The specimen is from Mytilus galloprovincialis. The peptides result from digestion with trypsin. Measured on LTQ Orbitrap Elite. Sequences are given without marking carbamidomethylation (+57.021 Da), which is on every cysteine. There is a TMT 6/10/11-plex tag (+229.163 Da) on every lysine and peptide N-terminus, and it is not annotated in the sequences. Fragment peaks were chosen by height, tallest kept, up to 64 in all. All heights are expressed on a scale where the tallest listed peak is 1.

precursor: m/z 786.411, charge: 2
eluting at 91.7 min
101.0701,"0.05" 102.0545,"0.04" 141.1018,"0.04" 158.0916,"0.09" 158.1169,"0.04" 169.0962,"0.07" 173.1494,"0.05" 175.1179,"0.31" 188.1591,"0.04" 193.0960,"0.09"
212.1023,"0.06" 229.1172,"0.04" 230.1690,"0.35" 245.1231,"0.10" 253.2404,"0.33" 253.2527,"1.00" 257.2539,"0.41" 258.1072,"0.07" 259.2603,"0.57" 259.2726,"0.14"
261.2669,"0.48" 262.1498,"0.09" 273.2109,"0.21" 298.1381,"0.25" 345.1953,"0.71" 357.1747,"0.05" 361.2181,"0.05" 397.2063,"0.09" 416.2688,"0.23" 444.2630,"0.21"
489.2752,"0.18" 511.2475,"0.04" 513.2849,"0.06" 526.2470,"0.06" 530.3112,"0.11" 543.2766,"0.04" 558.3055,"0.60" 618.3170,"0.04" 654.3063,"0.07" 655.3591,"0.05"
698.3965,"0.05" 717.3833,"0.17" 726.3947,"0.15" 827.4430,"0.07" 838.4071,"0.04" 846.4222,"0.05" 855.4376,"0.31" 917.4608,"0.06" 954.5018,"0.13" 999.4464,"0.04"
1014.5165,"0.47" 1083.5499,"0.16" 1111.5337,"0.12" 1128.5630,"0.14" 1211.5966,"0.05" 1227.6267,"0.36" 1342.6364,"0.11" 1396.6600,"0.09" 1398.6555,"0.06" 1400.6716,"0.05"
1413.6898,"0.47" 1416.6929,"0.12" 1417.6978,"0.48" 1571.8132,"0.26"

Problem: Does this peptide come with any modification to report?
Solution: None.

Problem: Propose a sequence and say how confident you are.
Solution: DVNPAEVEQVSR
Posterior probability: 0.99

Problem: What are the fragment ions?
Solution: 101.0701: Imm-Q, 102.0545: Imm-E, 141.1018: int PA-CO, 158.0916: y(1)-NH3, 169.0962: int PA, 175.1179: y(1), 212.1023: int NP, 229.1172: int EV, 230.1690: tag ion, 245.1231: y(2)-NH3, 258.1072: int EQ, 262.1498: y(2), 298.1381: int PAE, 345.1953: b(1), 357.1747: int VEQ, 361.2181: y(3), 397.2063: int PAEV, 416.2688: a(2), 444.2630: b(2), 489.2752: y(4), 526.2470: int PAEVE, 530.3112: a(3), 558.3055: b(3), 618.3170: y(5), 654.3063: int PAEVEQ, 655.3591: b(4), 698.3965: a(5), 717.3833: y(6), 726.3947: b(5), 827.4430: a(6), 838.4071: b(6)-NH3, 846.4222: y(7), 855.4376: b(6), 917.4608: y(8), 954.5018: b(7), 1014.5165: y(9), 1083.5499: b(8), 1111.5337: y(10)-NH3, 1128.5630: y(10), 1211.5966: b(9), 1227.6267: y(11), 1571.8132: prec

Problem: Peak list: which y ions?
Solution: y1, y2, y3, y4, y5, y6, y7, y8, y9, y10 and y11.